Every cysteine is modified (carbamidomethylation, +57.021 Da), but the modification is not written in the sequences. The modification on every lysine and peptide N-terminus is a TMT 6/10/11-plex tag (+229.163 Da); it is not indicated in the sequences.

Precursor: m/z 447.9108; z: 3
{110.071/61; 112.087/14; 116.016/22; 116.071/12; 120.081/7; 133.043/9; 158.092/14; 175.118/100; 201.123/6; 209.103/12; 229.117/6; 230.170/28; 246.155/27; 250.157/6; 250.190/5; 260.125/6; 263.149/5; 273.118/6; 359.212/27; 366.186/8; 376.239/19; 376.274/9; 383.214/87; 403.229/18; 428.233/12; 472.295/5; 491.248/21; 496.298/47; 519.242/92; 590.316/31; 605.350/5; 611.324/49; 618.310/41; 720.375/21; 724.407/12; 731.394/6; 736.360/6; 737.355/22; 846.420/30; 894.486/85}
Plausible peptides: {"ECVLDIHAR": 0.99}
Mods: only the fixed ones | Molecular formula: C54[13C]4H97N16[15N]O17S | Monoisotopic mass: 1340.7074 Da | Error: +2.4 ppm | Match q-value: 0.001 | Organism: Nematostella vectensis | Observed mass: 1340.711 Da | Order not shown by the fragments: none
Fragment matches: 110.071 imm H, 112.087 imm R-NH3, 133.043 imm C(cam), 158.092 y1-NH3, 175.118 y1, 201.123 internal-LD-CO, 209.103 internal-HA, 229.117 internal-LD, 230.170 cleaved tag, 246.155 y2, 359.212 b1, 366.186 y3-NH3, 383.214 y3, 491.248 a2, 496.298 y4, 519.242 b2, 590.316 a3, 611.324 y5, 618.310 b3, 724.407 y6, 731.394 b4, 846.420 b5

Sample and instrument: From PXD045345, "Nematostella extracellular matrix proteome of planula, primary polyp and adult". Sample source (organism): Nematostella vectensis. The sample: material: decellularized mesoglea (extracellular matrix). The enzyme used for digestion was trypsin. Analysis was carried out on Q Exactive.